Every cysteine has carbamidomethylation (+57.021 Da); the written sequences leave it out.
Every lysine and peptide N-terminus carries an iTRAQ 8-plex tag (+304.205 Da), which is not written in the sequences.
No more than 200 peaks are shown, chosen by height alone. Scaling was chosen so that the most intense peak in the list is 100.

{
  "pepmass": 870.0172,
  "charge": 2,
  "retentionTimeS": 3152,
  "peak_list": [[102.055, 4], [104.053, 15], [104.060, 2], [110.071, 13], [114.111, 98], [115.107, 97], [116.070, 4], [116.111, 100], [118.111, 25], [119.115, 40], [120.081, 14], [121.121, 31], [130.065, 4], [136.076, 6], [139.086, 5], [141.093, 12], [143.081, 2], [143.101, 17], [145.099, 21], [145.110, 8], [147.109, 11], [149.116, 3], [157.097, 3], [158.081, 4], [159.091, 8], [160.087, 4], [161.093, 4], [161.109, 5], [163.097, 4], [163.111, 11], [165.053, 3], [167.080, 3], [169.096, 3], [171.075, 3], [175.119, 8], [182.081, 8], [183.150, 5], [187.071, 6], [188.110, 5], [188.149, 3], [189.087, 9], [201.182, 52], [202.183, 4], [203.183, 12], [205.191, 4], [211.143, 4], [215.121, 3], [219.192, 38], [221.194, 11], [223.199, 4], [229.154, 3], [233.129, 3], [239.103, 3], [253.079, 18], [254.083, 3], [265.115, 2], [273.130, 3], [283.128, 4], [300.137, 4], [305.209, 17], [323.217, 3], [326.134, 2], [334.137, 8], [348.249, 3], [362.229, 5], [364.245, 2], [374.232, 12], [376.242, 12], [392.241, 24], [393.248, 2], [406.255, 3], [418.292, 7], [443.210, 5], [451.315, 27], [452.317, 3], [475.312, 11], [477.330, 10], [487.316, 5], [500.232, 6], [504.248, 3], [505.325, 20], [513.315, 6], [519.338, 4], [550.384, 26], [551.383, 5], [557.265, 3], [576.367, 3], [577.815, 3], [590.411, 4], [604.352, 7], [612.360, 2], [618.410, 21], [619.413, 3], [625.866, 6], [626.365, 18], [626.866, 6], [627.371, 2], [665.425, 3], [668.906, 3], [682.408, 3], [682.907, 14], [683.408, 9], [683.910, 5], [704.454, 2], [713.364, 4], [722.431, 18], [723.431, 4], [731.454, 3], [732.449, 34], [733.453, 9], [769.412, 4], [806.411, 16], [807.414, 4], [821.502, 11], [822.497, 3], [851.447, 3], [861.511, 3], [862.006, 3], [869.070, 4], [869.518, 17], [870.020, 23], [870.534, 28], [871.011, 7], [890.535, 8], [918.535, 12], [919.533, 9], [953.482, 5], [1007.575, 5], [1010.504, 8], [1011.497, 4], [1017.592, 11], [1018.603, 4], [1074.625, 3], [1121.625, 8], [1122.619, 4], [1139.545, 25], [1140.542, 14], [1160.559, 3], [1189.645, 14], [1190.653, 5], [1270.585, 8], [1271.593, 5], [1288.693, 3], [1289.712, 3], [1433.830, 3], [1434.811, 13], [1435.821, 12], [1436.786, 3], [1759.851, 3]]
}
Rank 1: SLLNWVGDVK
Confidence: confident, 99%
Mods: only the fixed ones | Mass error: -2.3 ppm | Matched intensity: 49% | Cleavages seen: 9 of 9 | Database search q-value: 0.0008
Peak assignments: 451.315 y1, 550.384 y2, 722.431 y4, 821.502 y5, 1007.575 y6, 1121.625 y7, 392.241 b1, 505.325 b2, 618.410 b3, 732.449 b4, 918.535 b5, 1017.592 b6, 1074.625 b7, 1189.645 b8, 1288.693 b9, 487.316 b2-H2O, 364.245 a1, 477.330 a2, 590.411 a3, 704.454 a4, 890.535 a5, 861.511 precursor-NH3++, 870.020 precursor++, 159.091 imm. W, 305.209 intact tag, 114.111 reporter, 115.107 reporter, 116.111 reporter, 118.111 reporter, 119.115 reporter, 121.121 reporter, 393.248 b1 isotope, 452.317 y1 isotope, 551.383 y2 isotope, 619.413 b3 isotope, 723.431 y4 isotope, 733.453 b4 isotope, 862.006 precursor-NH3++ isotope, 919.533 b5 isotope, 1018.603 b6 isotope, 1122.619 y7 isotope, 1190.653 b8 isotope

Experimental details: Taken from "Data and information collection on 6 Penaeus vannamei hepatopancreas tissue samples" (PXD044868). Biological source: Penaeus vannamei. Experimental condition: material: hepatopancreas; treatment: white spot syndrome virus infection; time: 12 h post infection. Cleaved with trypsin. MS instrument: Q Exactive HF.